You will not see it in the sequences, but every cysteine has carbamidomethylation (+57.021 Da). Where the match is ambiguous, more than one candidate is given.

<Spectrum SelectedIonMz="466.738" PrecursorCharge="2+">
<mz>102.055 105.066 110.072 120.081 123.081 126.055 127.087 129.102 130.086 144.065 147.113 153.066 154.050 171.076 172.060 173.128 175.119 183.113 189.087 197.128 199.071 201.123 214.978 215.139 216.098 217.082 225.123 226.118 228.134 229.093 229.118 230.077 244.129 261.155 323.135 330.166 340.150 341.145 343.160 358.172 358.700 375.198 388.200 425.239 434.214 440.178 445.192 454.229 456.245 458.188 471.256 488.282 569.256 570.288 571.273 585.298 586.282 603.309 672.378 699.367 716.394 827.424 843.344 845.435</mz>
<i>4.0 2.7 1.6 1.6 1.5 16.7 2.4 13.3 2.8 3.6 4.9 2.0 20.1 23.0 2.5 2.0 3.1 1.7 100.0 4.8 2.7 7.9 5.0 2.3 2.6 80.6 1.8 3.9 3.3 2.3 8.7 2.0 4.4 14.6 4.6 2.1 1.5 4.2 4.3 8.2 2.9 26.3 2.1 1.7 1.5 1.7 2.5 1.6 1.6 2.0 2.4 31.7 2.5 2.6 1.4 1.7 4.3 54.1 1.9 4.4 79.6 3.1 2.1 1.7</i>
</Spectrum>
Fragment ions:
147.11: y1
261.16: y2
375.20: y3
488.28: y4
603.31: y5
716.39: y6
358.70: y6++
845.44: y7
217.08: b2
330.17: b3
445.19: b4
129.10: y1-H2O
130.09: y1-NH3
244.13: y2-NH3
358.17: y3-NH3
471.26: y4-NH3
585.30: y5-H2O
586.28: y5-NH3
699.37: y6-NH3
827.42: y7-H2O
199.07: b2-H2O
189.09: a2
201.12: LD-CO internal
228.13: IN internal
229.09: NN internal
229.12: LD internal
343.16: DIN internal
456.25: LDIN internal
Best candidate: SQ[+0.9840]LDINNK
Confidence: 99%
Lower-ranked matches: none found
Calculated monoisotopic mass: 931.4611 Da
Backbone bonds with an ion: 7 of 7
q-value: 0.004
From protein: Dynamin-1-like protein (DNM1L, O00429)
Protein positions: 248-255
Taxon: Homo sapiens
Observed mass: 931.461 Da

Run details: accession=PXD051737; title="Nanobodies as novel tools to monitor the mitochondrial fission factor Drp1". The specimen is from Homo sapiens. Conditions of this sample: strain: U2OS; material: cell lysate pull-down (bound fraction); extract: nanotrap immunoprecipitation. The sample was digested using trypsin. These spectra were measured on Q Exactive HF. Fragment peaks have been charge-reduced to 1+ wherever their charge could be determined.